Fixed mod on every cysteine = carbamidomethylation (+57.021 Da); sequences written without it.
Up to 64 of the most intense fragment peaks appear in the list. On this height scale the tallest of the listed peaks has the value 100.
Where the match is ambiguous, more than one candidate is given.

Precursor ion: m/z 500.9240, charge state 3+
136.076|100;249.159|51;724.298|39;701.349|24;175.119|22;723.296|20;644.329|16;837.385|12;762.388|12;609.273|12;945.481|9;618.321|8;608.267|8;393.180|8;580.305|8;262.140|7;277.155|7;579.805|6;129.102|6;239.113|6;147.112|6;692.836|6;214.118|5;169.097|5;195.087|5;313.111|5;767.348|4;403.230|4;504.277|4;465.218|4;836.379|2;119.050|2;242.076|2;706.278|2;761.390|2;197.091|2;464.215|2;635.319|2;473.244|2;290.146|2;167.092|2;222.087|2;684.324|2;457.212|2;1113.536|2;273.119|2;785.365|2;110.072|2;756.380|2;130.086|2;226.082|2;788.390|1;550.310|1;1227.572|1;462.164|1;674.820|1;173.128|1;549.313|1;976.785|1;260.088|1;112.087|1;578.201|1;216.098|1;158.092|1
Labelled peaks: immonium R-17 (112.087), y1-17 (158.092), y1 (175.119), b2-17 (197.091), b2 (214.118), y2-17 (273.119), y2 (290.146), y3 (403.230), int(NEGR) (457.212), y8^2 (473.244), y4 (504.277), y10^2 (579.805), y10^2 iso1 (580.305), y5 (618.321), b6-18 (635.319), y11^2 (644.329), y12-17^2 (692.836), y12^2 (701.349), b7-17 (767.348), y8 (945.481)
Proposed sequence: VNEGRPMVNTIDR (0.99)
Modifications: none
Formula: C61H105N21O21S
Theoretical neutral mass: 1499.7515 Da
Precursor error: -0.9 ppm
Backbone bonds with an ion: 9 of 12
Precursor neutral mass: 1499.750 Da
Probably mixed in: YLDGSAMDK, 2+, precursor 500.23. Ions: y1 (147.112), y2 (262.140), b2 (277.155), y3 (393.180), y4 (464.215), y6 (608.267), y7 (723.296), y8 (836.379)

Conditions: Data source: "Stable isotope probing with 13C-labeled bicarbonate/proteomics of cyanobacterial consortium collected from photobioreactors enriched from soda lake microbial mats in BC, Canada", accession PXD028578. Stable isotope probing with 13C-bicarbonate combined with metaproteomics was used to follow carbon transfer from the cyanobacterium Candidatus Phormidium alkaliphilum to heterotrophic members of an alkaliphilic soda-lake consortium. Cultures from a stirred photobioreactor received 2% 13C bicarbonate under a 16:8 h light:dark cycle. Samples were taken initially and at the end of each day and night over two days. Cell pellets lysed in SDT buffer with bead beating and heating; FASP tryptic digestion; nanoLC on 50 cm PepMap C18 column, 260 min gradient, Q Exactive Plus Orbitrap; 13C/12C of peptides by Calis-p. Experimental condition: organism: cyanobacterial consortium (Candidatus Phormidium alkaliphilum with heterotrophic bacteria); material: cell pellet; treatment: 13C-bicarbonate (2% 13C); setting: stirred photobioreactor, 16:8 h light:dark. The digest was prepared with trypsin. The data were collected using HCD fragmentation.